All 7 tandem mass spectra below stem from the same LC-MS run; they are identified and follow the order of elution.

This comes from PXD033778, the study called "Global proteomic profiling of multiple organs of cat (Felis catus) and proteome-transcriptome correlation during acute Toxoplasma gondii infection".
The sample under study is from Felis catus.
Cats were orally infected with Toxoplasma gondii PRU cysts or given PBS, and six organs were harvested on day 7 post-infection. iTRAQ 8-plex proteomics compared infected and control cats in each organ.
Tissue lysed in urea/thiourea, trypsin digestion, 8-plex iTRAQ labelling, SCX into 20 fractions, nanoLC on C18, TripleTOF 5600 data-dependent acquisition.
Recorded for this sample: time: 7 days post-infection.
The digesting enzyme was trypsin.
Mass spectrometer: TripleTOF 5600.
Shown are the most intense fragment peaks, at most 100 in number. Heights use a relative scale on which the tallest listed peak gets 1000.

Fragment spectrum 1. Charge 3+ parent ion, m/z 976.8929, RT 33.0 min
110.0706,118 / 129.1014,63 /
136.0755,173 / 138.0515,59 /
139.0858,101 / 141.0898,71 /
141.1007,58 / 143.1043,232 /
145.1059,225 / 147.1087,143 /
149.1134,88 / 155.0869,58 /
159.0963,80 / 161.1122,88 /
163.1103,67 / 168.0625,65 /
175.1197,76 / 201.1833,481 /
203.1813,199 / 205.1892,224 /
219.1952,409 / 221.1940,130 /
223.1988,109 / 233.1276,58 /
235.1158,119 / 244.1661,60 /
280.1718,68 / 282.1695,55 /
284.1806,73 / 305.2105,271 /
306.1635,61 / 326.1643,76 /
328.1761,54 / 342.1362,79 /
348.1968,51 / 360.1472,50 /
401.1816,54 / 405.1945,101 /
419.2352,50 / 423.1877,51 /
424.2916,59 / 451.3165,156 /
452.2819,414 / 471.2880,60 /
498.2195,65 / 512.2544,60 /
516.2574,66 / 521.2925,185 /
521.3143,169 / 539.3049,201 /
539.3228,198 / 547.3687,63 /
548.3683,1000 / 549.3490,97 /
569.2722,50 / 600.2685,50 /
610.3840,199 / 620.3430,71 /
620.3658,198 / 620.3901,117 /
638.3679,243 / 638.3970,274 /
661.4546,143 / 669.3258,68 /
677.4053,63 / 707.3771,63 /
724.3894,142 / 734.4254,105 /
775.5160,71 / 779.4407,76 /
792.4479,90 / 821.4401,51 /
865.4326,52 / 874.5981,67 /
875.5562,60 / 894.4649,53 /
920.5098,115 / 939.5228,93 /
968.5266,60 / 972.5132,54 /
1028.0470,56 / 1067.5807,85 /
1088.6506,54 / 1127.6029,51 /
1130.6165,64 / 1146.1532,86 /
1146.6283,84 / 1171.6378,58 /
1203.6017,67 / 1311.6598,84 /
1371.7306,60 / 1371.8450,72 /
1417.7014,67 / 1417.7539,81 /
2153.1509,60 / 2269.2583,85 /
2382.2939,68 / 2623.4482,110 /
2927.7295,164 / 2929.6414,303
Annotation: 451.3165 y1 | 548.3683 y2 | 661.4546 y3 | 1088.6506 y7 | 1146.1532 y16++ | 452.2819 b1 | 539.3049 b2 | 792.4479 b5 | 939.5228 b6 | 1371.8450 b7 | 779.4407 b9++ | 1028.0470 b14++ | 521.2925 b2-H2O | 620.3658 b3-H2O | 677.4053 b7-H2O++ | 424.2916 a1 | 610.3840 a3 | 920.5098 int PGFK[+304.2054]GE | 305.2105 whole tag
Top hit: [+304.2054]-FSVPGFK[+304.2054]GEGPEVDVNLPK[+304.2054] [confident]
PTMs: an iTRAQ 8-plex tag on the N-terminus, an iTRAQ 8-plex tag on K7 and an iTRAQ 8-plex tag on K19; Precursor error: +1.5 ppm; Backbone bonds with an ion: 12 of 18; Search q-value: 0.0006; Neutral mass: 2927.657 Da

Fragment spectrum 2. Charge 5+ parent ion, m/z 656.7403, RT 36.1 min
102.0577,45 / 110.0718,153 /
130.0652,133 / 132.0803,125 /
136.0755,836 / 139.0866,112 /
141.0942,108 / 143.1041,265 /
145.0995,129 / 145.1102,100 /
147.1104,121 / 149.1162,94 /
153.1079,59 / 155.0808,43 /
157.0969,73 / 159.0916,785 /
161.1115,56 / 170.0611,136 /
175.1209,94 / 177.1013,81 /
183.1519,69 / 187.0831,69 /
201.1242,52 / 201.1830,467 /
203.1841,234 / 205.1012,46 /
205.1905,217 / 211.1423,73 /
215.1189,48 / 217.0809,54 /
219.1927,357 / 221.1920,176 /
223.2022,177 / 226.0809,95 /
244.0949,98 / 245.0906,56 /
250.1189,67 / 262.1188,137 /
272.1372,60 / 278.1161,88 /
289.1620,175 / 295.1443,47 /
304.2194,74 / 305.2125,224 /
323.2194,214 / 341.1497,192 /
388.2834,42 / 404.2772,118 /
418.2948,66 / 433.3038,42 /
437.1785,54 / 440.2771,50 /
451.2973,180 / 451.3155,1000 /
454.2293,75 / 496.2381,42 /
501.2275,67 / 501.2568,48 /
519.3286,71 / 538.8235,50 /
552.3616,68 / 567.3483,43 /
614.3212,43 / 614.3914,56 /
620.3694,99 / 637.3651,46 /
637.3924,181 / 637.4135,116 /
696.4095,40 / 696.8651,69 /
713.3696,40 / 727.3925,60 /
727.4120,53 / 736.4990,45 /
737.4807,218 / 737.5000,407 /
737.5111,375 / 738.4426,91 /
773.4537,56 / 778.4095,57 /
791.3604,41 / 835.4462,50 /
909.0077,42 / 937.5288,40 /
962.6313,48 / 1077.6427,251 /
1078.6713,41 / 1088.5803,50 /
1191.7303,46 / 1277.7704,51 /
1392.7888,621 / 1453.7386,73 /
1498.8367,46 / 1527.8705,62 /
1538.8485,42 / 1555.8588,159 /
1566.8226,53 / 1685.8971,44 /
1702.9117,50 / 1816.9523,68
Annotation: 451.3155 y1 | 637.3924 y2 | 738.4426 y3 | 737.5111 b1 | 962.6313 b4 | 1077.6427 b5 | 1277.7704 b7 | 1392.7888 b8 | 1555.8588 b9 | 1702.9117 b10 | 1816.9523 b11 | 433.3038 y1-H2O | 620.3694 y2-NH3 | 835.4462 y4-H2O | 1538.8485 b9-NH3 | 1685.8971 b10-NH3 | 454.2293 int PGADL | 136.0755 immonium Y | 159.0916 immonium W | 305.2125 whole tag
Top hit: [+304.2054]-K[+304.2054]PGADLSDYFNYGFNEDTWK[+304.2054] [confident]
PTMs: an iTRAQ 8-plex tag on the N-terminus, an iTRAQ 8-plex tag on K1 and an iTRAQ 8-plex tag on K20; Precursor error: -0.0 ppm; Backbone bonds with an ion: 11 of 19; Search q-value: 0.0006; Neutral mass: 3278.665 Da

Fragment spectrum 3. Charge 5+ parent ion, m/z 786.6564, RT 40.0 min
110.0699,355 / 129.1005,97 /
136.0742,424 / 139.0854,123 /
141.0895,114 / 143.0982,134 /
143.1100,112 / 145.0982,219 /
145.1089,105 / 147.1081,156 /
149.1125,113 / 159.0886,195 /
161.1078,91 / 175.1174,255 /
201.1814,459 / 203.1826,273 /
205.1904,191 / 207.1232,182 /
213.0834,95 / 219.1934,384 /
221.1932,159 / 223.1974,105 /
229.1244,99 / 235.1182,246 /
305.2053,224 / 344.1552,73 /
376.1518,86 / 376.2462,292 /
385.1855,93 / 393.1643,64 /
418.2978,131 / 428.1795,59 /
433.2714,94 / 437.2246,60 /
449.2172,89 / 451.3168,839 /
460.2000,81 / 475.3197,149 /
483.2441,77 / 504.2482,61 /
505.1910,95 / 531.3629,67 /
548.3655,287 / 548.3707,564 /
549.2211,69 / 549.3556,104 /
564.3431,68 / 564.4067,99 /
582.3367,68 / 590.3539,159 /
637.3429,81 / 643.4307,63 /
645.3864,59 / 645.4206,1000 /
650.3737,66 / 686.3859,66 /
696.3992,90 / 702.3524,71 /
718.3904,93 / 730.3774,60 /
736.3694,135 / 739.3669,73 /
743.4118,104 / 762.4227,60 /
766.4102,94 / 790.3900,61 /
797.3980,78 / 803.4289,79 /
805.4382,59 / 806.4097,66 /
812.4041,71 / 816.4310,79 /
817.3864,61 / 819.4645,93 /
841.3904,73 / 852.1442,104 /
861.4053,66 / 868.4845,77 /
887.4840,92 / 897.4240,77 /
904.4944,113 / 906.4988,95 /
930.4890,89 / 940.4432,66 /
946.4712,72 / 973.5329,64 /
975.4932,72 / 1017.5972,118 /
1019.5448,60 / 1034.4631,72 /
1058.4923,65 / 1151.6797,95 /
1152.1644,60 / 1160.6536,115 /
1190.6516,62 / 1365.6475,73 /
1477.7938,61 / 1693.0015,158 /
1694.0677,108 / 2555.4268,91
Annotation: 451.3168 y1 | 548.3707 y2 | 645.4206 y3 | 376.2462 b1 | 475.3197 b2 | 590.3539 b3 | 718.3904 b4 | 805.4382 b5 | 904.4944 b6 | 1017.5972 b7 | 1160.6536 b16++ | 852.1442 b18+++ | 887.4840 b6-NH3 | 1152.1644 b16-NH3++ | 110.0699 immonium H | 136.0742 immonium Y
Top hit: [+304.2054]-AVDQSVLLMK[+304.2054]PEAELSPHLVYELLPPK[+304.2054] [fairly confident]
PTMs: an iTRAQ 8-plex tag on the N-terminus, an iTRAQ 8-plex tag on K10 and an iTRAQ 8-plex tag on K27; Precursor error: -1.5 ppm; Backbone bonds with an ion: 12 of 26; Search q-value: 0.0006; Neutral mass: 3928.246 Da

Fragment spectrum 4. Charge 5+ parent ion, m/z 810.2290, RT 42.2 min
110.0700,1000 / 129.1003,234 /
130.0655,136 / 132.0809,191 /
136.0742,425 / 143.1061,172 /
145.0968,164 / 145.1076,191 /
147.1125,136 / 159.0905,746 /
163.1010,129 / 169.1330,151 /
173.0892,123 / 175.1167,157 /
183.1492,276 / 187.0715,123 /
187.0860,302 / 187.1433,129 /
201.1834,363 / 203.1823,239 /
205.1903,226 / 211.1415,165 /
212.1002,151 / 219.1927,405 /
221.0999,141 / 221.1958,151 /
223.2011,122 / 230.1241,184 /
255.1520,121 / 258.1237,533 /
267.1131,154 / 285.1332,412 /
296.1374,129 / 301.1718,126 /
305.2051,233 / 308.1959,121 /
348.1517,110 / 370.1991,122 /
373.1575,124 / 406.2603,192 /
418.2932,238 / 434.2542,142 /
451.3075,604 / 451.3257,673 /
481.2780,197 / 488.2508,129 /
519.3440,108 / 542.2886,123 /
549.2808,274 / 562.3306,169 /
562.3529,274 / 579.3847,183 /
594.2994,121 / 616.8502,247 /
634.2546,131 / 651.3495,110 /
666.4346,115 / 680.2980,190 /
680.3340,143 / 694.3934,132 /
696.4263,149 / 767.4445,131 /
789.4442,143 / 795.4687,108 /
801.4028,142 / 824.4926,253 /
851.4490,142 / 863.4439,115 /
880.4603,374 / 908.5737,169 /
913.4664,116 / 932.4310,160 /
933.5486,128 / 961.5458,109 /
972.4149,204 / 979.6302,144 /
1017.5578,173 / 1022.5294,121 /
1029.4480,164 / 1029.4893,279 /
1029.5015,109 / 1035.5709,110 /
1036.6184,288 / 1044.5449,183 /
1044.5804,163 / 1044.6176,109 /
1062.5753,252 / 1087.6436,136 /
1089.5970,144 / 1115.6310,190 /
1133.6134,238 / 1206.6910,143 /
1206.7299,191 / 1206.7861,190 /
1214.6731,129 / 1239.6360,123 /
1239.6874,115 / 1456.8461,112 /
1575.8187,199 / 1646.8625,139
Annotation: 451.3257 y1 | 579.3847 y2 | 694.3934 y3 | 880.4603 y5 | 406.2603 b1 | 519.3440 b2 | 824.4926 b5 | 961.5458 b6 | 481.2780 b6++ | 1062.5753 b7 | 1133.6134 b8 | 616.8502 b9++ | 1575.8187 b12 | 562.3529 y2-NH3 | 863.4439 y5-NH3 | 1044.5804 b7-H2O | 1115.6310 b8-H2O | 1214.6731 b9-H2O | 933.5486 a6 | 296.1374 int TGH | 110.0700 immonium H | 159.0905 immonium W
Top hit: [+304.2054]-TIFTGHTAVVEDVSWHLLHESLFGSVADDQK[+304.2054] [fairly confident]
PTMs: an iTRAQ 8-plex tag on the N-terminus and an iTRAQ 8-plex tag on K31; Precursor error: +2.2 ppm; Backbone bonds with an ion: 12 of 30; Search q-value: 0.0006; Neutral mass: 4046.109 Da

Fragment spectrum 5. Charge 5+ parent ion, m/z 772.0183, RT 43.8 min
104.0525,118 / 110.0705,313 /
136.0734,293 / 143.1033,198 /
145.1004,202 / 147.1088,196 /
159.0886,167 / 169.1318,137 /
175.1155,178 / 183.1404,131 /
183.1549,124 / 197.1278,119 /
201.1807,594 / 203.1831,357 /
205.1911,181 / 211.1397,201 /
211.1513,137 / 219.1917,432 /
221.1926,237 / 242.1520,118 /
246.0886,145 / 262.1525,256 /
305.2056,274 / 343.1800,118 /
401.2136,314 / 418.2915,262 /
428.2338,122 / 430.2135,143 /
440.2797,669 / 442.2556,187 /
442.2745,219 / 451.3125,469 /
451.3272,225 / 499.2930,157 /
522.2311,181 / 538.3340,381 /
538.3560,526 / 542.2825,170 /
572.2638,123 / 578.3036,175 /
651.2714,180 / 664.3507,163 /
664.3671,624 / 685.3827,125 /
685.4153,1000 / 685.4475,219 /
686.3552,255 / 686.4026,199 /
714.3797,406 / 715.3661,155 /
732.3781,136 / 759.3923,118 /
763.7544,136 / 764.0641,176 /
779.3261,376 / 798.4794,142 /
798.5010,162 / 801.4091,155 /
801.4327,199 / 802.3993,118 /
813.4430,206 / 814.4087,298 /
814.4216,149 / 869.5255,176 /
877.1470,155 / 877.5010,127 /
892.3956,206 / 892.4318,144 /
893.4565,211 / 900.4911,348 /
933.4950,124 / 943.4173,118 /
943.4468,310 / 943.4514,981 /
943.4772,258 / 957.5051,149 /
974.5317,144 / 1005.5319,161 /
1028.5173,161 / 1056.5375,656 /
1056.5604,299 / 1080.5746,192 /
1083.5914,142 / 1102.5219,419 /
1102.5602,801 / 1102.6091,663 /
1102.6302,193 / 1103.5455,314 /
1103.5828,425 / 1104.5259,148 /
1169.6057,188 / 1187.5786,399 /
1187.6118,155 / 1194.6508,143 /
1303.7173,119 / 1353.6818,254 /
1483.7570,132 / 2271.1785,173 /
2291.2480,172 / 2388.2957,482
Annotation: 451.3125 y1 | 538.3560 y2 | 685.4153 y3 | 798.5010 y4 | 869.5255 y5 | 418.2915 b1 | 664.3671 b3 | 801.4327 b4 | 401.2136 b4++ | 900.4911 b5 | 957.5051 b6 | 1187.6118 b8 | 686.3552 b10++ | 2388.2957 b16 | 1194.6508 b16++ | 877.1470 b18+++ | 1169.6057 b8-H2O | 1353.6818 b10-H2O | 2271.1785 b15-H2O | 430.2135 int LMNA | 104.0525 immonium M | 110.0705 immonium H
Top hit: [+304.2054]-LMDHVGTEPSIK[+304.2054]EDQVIQLMNAIFSK[+304.2054] [fairly confident]
PTMs: an iTRAQ 8-plex tag on the N-terminus, an iTRAQ 8-plex tag on K12 and an iTRAQ 8-plex tag on K26; Precursor error: -12.7 ppm; Backbone bonds with an ion: 14 of 25; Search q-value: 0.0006; Neutral mass: 3855.055 Da

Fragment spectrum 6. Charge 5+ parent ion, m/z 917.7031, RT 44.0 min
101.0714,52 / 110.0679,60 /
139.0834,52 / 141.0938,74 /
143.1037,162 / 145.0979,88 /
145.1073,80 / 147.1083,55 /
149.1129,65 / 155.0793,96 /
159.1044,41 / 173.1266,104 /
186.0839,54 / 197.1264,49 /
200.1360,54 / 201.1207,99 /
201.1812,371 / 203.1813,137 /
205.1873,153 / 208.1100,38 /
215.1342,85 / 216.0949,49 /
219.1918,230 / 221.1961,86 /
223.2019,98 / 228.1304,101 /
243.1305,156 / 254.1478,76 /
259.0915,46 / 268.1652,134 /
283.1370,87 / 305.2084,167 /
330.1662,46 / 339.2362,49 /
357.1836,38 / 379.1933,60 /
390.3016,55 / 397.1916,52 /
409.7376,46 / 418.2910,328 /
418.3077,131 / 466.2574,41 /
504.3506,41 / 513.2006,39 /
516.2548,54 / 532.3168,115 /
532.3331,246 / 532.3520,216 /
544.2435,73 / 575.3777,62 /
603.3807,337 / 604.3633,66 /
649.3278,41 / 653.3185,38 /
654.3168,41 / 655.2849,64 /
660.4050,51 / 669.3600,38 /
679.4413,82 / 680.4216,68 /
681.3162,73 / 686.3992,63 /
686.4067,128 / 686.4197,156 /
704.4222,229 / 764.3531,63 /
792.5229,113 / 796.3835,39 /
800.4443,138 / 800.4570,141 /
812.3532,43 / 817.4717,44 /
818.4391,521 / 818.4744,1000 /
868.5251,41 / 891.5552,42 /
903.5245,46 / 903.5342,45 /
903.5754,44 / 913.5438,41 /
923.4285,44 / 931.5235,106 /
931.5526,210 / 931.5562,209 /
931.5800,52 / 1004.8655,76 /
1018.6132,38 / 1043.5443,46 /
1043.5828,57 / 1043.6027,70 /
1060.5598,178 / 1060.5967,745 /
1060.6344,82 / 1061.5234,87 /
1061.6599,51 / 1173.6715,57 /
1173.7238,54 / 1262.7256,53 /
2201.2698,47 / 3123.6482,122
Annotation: 679.4413 y3 | 792.5229 y4 | 2201.2698 y13 | 1004.8655 y20+++ | 418.2910 b1 | 532.3331 b2 | 603.3807 b3 | 704.4222 b4 | 818.4744 b5 | 931.5526 b6 | 1060.5967 b7 | 1173.6715 b8 | 3123.6482 y21-NH3 | 686.4197 b4-H2O | 800.4570 b5-H2O | 913.5438 b6-H2O | 1043.5828 b7-NH3 | 390.3016 a1 | 504.3506 a2 | 575.3777 a3 | 681.3162 int PGQNFH | 101.0714 immonium Q
Top hit: [+304.2054]-LNATNIELATVQPGQNFHMFTK[+304.2054]EELEEVIK[+304.2054]DI [fairly confident]
PTMs: an iTRAQ 8-plex tag on the N-terminus, an iTRAQ 8-plex tag on K22 and an iTRAQ 8-plex tag on K30; Precursor error: +1.7 ppm; Backbone bonds with an ion: 12 of 31; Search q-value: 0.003; Neutral mass: 4583.479 Da

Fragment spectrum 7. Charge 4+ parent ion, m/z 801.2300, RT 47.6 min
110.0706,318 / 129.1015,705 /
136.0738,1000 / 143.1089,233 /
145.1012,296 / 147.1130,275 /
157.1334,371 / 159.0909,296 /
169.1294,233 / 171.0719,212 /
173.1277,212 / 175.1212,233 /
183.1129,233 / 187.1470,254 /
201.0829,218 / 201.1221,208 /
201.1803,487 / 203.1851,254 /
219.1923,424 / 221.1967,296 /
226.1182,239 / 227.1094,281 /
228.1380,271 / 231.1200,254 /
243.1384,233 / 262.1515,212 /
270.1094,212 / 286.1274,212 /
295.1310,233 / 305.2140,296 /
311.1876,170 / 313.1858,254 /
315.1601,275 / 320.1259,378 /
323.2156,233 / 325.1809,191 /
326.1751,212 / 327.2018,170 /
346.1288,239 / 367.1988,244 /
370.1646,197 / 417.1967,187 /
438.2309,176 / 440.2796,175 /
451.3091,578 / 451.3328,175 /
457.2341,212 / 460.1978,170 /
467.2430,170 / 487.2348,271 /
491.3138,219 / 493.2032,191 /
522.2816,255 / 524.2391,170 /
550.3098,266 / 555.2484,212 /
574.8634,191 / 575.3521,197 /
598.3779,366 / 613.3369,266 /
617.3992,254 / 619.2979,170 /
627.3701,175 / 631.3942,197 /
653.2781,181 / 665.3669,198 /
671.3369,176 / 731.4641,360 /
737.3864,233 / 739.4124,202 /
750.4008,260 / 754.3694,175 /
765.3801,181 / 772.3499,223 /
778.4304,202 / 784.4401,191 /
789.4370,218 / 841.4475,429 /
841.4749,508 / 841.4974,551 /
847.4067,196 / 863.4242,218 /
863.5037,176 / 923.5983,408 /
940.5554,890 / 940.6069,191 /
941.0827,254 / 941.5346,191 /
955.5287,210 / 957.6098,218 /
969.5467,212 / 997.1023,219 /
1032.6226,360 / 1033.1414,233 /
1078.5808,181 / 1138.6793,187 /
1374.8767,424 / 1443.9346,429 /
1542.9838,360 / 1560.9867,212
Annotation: 598.3779 y2 | 784.4401 y4 | 841.4749 y5 | 1138.6793 y8 | 491.3138 b2 | 923.5983 b3 | 574.8634 b5++ | 1374.8767 b7 | 731.4641 b8++ | 1560.9867 b9 | 940.5554 b12++ | 997.1023 b13++ | 1032.6226 b14++ | 739.4124 y12-NH3++ | 1443.9346 b8-H2O | 1542.9838 b9-H2O | 320.1259 int FGD | 305.2140 whole tag
Top hit: [+304.2054]-SVK[+304.2054]PQILSVFGDIALAIGGEFK[+304.2054] [confident]
PTMs: an iTRAQ 8-plex tag on the N-terminus, an iTRAQ 8-plex tag on K3 and an iTRAQ 8-plex tag on K22; Precursor error: -1.0 ppm; Backbone bonds with an ion: 12 of 21; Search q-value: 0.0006; Neutral mass: 3200.891 Da